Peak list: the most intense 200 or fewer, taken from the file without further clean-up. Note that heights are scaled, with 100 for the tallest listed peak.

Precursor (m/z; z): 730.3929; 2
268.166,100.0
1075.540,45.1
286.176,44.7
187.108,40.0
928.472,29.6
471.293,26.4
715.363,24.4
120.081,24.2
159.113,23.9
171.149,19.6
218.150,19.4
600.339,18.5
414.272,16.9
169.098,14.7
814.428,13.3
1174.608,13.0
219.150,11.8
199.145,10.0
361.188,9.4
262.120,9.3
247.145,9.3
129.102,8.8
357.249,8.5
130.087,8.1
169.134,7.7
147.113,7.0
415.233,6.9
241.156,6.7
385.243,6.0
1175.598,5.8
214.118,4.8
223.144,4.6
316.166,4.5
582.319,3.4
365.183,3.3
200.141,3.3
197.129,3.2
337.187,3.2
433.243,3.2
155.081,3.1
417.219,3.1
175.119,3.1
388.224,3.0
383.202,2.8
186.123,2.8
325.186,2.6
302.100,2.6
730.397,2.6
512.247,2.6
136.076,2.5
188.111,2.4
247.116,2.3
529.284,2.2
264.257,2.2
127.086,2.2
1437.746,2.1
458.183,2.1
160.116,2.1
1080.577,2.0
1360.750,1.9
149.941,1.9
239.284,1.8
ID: VSVVFNVDEGPVAK (high, 99%)
Mods: none
Formula: C66H106N16O21
Bond coverage: 11 of 13
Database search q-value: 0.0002
Source protein: Outer membrane protein assembly factor BamA (bamA, Q0KA24)
Species: Cupriavidus necator
Observed mass: 1458.771 Da
Interpreted peaks: {"268.166": "b3-H2O", "1075.540": "y10", "286.176": "b3", "187.108": "b2", "928.472": "y9", "471.293": "y5", "715.363": "y7", "120.081": "imm F", "159.113": "a2", "171.149": "int VV-CO", "218.150": "y2", "600.339": "y6", "414.272": "y4", "169.098": "b2-H2O", "814.428": "y8", "1174.608": "y11", "219.150": "int VF-CO", "199.145": "int VV", "361.188": "int VFN", "262.120": "int FN", "247.145": "int VF", "129.102": "y1-H2O", "357.249": "a4", "130.087": "y1-NH3", "169.134": "int PV-CO", "147.113": "y1", "385.243": "b4", "214.118": "int NV", "582.319": "y6-H2O", "200.141": "y2-H2O", "197.129": "int PV", "433.243": "int SVVF", "155.081": "int GP", "186.123": "int NV-CO", "325.186": "int GPVA", "302.100": "int DEG", "730.397": "precursor 2+", "188.111": "b2 iso1", "127.086": "int GP-CO", "160.116": "a2 iso1"}

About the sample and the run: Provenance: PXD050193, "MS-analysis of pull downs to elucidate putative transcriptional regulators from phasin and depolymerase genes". The sample was sourced from Cupriavidus necator H16. Promoter pull-down assays with crude protein extracts of a Ralstonia eutropha (Cupriavidus necator) H16-derived PHA copolymer-producing strain were used to find putative transcriptional regulators of the phasin gene phaP1 and the depolymerase genes phaZ3 and phaZ5. Extracts came from the growth phase (24 h, basal PHA) and the PHA-accumulation phase (72 h) on canola oil. The digestion used trypsin. The instrument in this experiment was Q Exactive HF. Processing: isotope clusters collapsed and converted to charge 1; other peaks left as measured.